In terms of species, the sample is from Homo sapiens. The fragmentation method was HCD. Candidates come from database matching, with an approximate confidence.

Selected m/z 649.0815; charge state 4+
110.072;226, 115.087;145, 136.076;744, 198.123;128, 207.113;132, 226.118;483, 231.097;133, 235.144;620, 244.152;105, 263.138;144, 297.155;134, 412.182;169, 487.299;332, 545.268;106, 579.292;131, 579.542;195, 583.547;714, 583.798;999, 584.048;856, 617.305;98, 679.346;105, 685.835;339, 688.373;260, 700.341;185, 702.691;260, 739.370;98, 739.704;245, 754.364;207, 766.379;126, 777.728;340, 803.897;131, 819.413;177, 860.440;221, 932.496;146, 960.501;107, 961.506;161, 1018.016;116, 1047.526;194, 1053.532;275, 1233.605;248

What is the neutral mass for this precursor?
2592.297 Da, calculated as (m/z − 1.00728) × 4.

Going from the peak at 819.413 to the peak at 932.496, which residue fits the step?
For a gap of 113.083, the match is leucine or isoleucine (L/I), with residue mass 113.084.

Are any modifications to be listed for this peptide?
No modification to report.

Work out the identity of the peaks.
487.299 y4, 244.152 y4++, 688.373 y6 +SN, 819.413 y7 +M, 932.496 y8 +I, 1047.526 y9 +D, 1233.605 y10 +W, 617.305 y10++, 685.835 y11++ +H, 754.364 y12++ +H, 803.897 y13++ +V, 860.440 y14++ +I, 960.501 y16++ +TV, 1018.016 y17++ +D, 1053.532 y18++ +A, 702.691 y18+++, 777.728 y20+++ +PQ, 583.547 y20++++, 263.138 b2 +VY, 235.144 a2, 198.123 internal PQ-CO, 226.118 internal PQ, 297.155 internal PQA, 412.182 internal PQAD, 110.072 imm H, 136.076 imm Y, 583.798 y20++++ isotope, 584.048 y20++++ 2nd isotope

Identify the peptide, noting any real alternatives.
  VYPQADTVIVHHWDIMSNPKSR: 99%